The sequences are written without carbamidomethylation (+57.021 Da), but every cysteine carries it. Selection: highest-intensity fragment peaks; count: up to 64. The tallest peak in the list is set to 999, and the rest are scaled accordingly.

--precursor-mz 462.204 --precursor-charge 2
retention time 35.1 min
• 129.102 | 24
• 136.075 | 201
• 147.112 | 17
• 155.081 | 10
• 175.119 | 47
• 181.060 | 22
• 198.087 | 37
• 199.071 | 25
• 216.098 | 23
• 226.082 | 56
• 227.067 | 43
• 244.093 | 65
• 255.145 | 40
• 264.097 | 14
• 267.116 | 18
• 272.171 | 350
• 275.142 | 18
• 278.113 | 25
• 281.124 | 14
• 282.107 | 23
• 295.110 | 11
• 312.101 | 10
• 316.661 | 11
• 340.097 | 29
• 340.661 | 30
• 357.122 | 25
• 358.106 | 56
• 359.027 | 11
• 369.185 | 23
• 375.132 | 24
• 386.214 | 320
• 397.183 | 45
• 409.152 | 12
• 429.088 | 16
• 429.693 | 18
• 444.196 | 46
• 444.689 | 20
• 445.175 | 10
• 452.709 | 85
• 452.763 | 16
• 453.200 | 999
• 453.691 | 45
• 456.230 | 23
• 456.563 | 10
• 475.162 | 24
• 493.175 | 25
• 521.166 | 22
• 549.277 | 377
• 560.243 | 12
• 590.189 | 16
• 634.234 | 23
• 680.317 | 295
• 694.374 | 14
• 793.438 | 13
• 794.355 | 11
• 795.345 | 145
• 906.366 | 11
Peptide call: QN[Deamidated]MYNPR (confidence 95%) / Q[Deamidated]NMYNPR (confidence 5%)
Modifications: deamidation on N2 | Calculated mass: 922.3967 Da | Explained intensity: 83% | Organism: Schizosaccharomyces pombe | Neutral mass: 922.393 Da
Assignments for the first candidate:
* 136.08 = immonium Y
* 175.12 = y_1
* 216.10 = a_2
* 226.08 = b_2-H2O
* 227.07 = b_2-NH3
* 244.09 = b_2
* 255.15 = y_2-NH3
* 267.12 = int(MY-CO)
* 272.17 = y_2
* 275.14 = y_4++
* 278.11 = int(YN)
* 295.11 = int(MY)
* 340.66 = y_5++
* 357.12 = b_3-H2O
* 358.11 = b_3-NH3
* 369.19 = y_3-NH3
* 375.13 = b_3
* 386.21 = y_3
* 409.15 = int(MYN)
* 453.20 = precursor-H2O++
* 453.69 = precursor-NH3++
* 521.17 = b_4-NH3
* 549.28 = y_4
* 634.23 = b_5-H2O
* 680.32 = y_5
* 795.35 = y_6

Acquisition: Source organism: Schizosaccharomyces pombe. The sample: strain: h- cwf28-TAP::KanMX4; genotype: Cwf28 C-terminally TAP-tagged; material: tandem affinity purification eluate from cells; treatment: bait: Cwf28-TAP; medium: YE + 5S, 32 °C; extract: tandem affinity purification, tryptic digest. Proteins were cut into peptides with trypsin. MS instrument: LTQ Orbitrap Elite | fragmentation: HCD.